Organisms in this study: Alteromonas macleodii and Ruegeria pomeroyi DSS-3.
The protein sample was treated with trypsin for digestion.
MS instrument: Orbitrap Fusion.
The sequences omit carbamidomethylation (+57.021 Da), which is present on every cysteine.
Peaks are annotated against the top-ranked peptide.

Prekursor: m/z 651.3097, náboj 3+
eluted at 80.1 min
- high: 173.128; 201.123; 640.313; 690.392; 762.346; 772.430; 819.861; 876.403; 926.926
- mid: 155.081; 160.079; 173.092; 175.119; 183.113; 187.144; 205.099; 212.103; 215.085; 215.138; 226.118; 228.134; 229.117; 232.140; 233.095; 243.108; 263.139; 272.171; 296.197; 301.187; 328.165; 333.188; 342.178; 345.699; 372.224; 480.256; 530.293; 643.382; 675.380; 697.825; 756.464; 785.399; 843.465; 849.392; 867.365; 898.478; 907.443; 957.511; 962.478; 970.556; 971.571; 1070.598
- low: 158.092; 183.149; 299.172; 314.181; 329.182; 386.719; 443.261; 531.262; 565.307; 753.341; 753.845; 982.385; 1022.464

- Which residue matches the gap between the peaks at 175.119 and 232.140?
  The residue mass of glycine (G) is 57.021, which matches the gap of 57.021.

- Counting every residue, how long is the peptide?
  Residue count: 17.

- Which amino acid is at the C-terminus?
  Arginine, R.

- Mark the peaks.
  175.119 y1
232.140 y2
333.188 y3
480.256 y4
690.392 y6
345.699 y6++
907.443 y8
1022.464 y9
640.313 y11++
697.825 y12++
762.346 y13++
819.861 y14++
876.403 y15++
926.926 y16++
201.123 b2
158.092 y1-NH3
753.341 y13-H2O++
183.113 b2-H2O
296.197 b3-H2O
173.128 a2
187.144 internal TI-CO
215.138 internal TI
229.117 internal ID
753.845 y13-H2O++ isotope

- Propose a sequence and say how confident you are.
  VTIDEDTRDGCPLFTGR (99%)
Likely also present: ATGVDVLISAPQK (2+), giving b2 173.092, b4 329.182, y3 372.224, y4 443.261, y5 530.293, y7 756.464, y9 970.556